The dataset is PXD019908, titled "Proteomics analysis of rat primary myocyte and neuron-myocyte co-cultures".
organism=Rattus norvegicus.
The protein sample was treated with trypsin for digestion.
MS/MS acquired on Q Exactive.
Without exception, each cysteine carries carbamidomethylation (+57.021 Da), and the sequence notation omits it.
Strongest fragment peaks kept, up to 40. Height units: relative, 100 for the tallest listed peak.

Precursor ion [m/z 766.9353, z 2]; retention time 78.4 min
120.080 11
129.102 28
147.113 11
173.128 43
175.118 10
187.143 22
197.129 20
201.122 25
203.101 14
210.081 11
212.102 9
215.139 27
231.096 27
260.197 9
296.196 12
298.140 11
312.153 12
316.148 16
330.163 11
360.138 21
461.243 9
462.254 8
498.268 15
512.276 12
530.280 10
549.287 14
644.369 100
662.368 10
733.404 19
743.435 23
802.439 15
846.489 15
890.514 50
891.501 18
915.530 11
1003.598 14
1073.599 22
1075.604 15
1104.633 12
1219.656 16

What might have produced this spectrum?
1) LTVDTIFVPNTGKK | very strong

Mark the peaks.
120.08 Imm-F, 129.10 y1-18, 147.11 y1, 187.14 a2, 197.13 b2-18, 212.10 internal PN, 215.14 b2, 296.20 b3-18, 298.14 internal TVD-18, 316.15 internal TVD, 498.27 internal PNTGK, 512.28 b5-18, 530.28 b5, 644.37 y6, 743.44 y7, 890.51 y8, 1003.60 y9, 1104.63 y10, 1219.66 y11
Probably mixed in: SLEETQLALSSDLK, 2+, precursor 767.40. Ions: 201.12 b2, 260.20 y2, 330.16 b3, 462.25 y4, 549.29 y5, 662.37 y6, 733.40 y7, 846.49 y8